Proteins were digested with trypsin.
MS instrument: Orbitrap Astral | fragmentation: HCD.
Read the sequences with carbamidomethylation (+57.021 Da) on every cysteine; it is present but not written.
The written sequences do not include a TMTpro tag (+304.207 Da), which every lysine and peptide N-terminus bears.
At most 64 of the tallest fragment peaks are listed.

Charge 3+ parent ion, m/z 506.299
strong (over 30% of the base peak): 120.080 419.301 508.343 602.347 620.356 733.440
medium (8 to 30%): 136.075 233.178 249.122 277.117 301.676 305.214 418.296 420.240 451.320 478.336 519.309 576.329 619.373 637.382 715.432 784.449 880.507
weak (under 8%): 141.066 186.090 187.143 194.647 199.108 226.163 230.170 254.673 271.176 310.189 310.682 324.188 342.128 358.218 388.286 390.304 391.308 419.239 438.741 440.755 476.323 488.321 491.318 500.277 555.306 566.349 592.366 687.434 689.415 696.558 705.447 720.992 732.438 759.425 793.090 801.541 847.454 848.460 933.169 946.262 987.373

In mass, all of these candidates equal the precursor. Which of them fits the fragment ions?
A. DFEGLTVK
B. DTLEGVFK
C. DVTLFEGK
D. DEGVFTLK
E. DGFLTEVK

Answer: C, DVTLFEGK.

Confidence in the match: almost certain, 99%
Identified fragments: Imm-F = 120.080, y2 = 508.343, b3 = 620.356, b4 = 733.440, b3-H2O = 602.347, y3 = 637.382, b1 = 420.240, b2 = 519.309, internal FE = 277.117, y1 = 451.320, internal FE-CO = 249.122, cleaved tag = 305.214, y3-H2O = 619.373, y4 = 784.449, b5 = 880.507, b4-H2O = 715.432, a4 = 705.447, y1++ = 226.163, y2++ = 254.673, a3 = 592.366, a2 = 491.318, y5-NH3++ = 440.755, y3-NH3++ = 310.682, y3-H2O++ = 310.189